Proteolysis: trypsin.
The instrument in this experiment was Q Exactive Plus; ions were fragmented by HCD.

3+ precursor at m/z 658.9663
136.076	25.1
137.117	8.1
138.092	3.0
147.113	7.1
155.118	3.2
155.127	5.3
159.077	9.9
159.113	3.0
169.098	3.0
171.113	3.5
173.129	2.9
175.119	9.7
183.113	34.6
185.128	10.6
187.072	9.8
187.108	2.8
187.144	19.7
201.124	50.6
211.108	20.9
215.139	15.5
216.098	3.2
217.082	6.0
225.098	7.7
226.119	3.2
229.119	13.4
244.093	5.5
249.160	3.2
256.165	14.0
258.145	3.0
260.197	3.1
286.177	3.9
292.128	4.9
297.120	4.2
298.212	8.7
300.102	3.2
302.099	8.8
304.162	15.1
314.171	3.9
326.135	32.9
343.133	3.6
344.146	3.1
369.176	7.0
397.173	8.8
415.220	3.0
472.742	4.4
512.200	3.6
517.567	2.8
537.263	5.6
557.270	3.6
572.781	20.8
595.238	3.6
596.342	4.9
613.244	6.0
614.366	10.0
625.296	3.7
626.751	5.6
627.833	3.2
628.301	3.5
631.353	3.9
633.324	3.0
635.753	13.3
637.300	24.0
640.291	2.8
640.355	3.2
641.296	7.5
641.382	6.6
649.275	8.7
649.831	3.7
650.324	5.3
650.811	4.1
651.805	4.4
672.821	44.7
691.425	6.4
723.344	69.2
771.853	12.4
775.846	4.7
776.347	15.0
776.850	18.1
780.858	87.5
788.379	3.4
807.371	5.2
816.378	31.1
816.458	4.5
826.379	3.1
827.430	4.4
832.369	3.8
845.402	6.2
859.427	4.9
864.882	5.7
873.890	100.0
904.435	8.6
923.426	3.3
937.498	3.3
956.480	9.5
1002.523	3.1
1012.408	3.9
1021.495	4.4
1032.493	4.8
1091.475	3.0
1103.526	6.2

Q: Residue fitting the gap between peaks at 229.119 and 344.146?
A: Measured gap 115.027 versus residue mass 115.027: a match to aspartate (D).

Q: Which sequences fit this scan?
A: EVDADTAQ[Deamidated]AEREPQQMR 99%

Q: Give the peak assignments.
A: internal DA-CO 159.077; y1 175.119; internal DA 187.072; a2 201.124; b2-H2O 211.108; internal DT 217.082; internal PQ 226.119; b2 229.119; internal DAD 302.099; b3-H2O 326.135; b3 344.146; b4-H2O 397.173; y7 2+ 472.742; b5-H2O 512.200; y8 2+ 537.263; y9 2+ 572.781; b6-H2O 613.244; y10-H2O 2+ 628.301; y10 2+ 637.300; y11 2+ 672.821; y12 2+ 723.344; y13-H2O 2+ 771.853; y13 2+ 780.858; y6 788.379; y14-H2O 2+ 807.371; y14 2+ 816.378; y15-H2O 2+ 864.882; y15 2+ 873.890; y16 2+ 923.426

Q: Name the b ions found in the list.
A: b2 and b3.